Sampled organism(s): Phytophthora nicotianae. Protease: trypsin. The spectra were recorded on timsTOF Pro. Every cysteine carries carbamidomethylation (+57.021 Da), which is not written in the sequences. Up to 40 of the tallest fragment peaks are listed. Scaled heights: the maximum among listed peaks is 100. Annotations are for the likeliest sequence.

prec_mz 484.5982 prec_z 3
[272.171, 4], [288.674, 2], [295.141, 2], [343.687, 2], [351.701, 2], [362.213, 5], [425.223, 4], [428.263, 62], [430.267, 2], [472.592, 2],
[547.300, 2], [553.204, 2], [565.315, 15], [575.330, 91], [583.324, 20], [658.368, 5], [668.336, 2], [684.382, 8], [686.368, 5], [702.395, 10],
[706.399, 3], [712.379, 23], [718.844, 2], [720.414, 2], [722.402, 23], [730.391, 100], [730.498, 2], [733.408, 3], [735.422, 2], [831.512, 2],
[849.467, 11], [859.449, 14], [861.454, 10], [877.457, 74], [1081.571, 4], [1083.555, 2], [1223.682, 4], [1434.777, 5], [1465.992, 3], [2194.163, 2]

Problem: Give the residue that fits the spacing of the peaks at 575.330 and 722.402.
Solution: Here the gap is 147.072, a match for phenylalanine (F) with its residue mass of 147.068.

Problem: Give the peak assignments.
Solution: y(2)+ = 272.17, y(4)+ = 428.26, b(5)-H2O+ = 565.32, y(5)+ = 575.33, b(5)+ = 583.32, a(6)+ = 702.40, b(6)-H2O+ = 712.38, y(6)+ = 722.40, b(6)+ = 730.39, a(7)+ = 849.47, b(7)-H2O+ = 859.45, b(7)+ = 877.46, y(10)+ = 1223.68

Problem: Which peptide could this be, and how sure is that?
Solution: EVRPTFFFGVPR (0.99)